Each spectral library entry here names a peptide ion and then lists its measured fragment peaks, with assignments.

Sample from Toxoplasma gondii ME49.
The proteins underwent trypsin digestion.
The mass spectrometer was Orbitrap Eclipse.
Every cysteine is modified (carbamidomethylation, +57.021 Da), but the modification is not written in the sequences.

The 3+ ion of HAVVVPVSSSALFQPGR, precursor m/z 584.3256
<pre>
110.071|10 "imm H"
120.081|43 "imm F"
129.102|9
136.075|10
147.113|9
175.119|10 "y1"
177.102|65
181.521|16
205.097|15
209.102|10 "b2"
216.097|10
226.082|9
278.154|17
302.185|27 "b6^2"
308.173|9 "b3"
312.164|9 "y3-NH3"
329.193|35 "y3"
351.719|11 "b7^2"
358.165|11
395.237|13 "b8^2"
407.190|9
407.241|20 "b4"
457.254|15 "y4"
464.257|14
473.247|14 "y9-NH3^2"
506.310|100 "b5"
536.239|18
604.323|70 "y5"
635.309|53
702.433|30 "b7"
717.406|43 "y6"
748.393|39
788.445|26 "y7"
849.441|27
875.475|18 "y8"
945.480|17 "y9-NH3"
946.458|11
962.500|13 "y9"
963.484|55
1049.542|26 "y10"
</pre>
Probability: 0.99

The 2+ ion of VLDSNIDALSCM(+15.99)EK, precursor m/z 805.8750
<pre>
129.102|16 "y1-H2O"
169.097|21
169.133|14
175.119|14
181.520|14
185.165|48 "a2"
197.128|15
213.160|23 "b2"
328.187|17 "b3"
355.162|15
484.243|13
512.233|13 "b5-NH3"
583.221|13 "y4"
606.258|25 "y5-CH4SO"
624.317|18
670.257|48 "y5"
719.345|15 "y6-CH4SO"
738.368|18
747.367|19
756.372|72
783.342|31 "y6"
787.889|13
796.866|24 "parent-H2O^2"
854.380|43 "y7"
866.439|27
905.406|53 "y8-CH4SO"
967.488|45
969.405|100 "y8"
1018.488|17 "y9-CH4SO"
1068.533|50
1082.491|28 "y9"
1098.450|14
1169.583|40
1196.531|22 "y10"
1256.612|43
1283.570|27 "y11"
1334.591|32 "y12-CH4SO"
1343.643|58
1398.589|41 "y12"
1414.684|57
</pre>
Probability: 0.99

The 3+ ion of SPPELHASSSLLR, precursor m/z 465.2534
<pre>
110.071|7 "imm H"
120.081|100
129.102|5
136.075|8
157.097|12 "a2"
175.119|20 "y1"
181.521|4
185.165|4
214.086|8
227.103|7
231.114|4
242.151|6
267.149|48
286.163|8
295.111|5
295.145|9
304.162|7
359.698|13
378.183|4
391.697|6
399.709|6
417.246|10
433.232|8
435.744|8 "y8^2"
488.284|59
492.286|4 "y9^2"
518.259|4
544.298|10
571.320|74
575.344|5
605.333|12 "y11^2"
635.319|54
662.382|10 "y6"
688.364|24
704.357|4
718.389|27
733.420|17 "y7"
782.387|20
799.396|5
870.478|10 "y8"
</pre>
Probability: 0.99

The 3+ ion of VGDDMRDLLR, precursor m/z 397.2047
<pre>
86.096|20 "imm L/I"
112.086|4 "imm R-NH3"
116.070|4
120.081|12
127.050|5
129.102|5 "a2"
158.092|9 "y1-NH3"
175.119|45 "y1"
201.123|4 "DL-CO internal"
229.119|4 "DL internal"
235.108|21
284.125|5
288.083|7 "GDD internal"
288.203|6 "y2"
310.118|4
388.175|4
393.721|5 "y6-NH3^2"
401.288|20 "y3"
402.232|100 "y6^2"
403.177|7 "DMR internal"
451.232|4 "y7-NH3^2"
459.746|32 "y7^2"
516.316|12 "y4"
517.260|11 "y8^2"
531.326|24
537.260|5 "y9-NH3^2"
545.771|100 "y9^2"
564.315|6
565.319|17
629.347|6
655.390|12 "y5-NH3"
679.344|5
680.346|23
690.253|18
744.378|4
786.432|5 "y6-NH3"
803.340|13
888.430|7
901.459|6 "y7-NH3"
916.419|7
</pre>
Probability: 0.99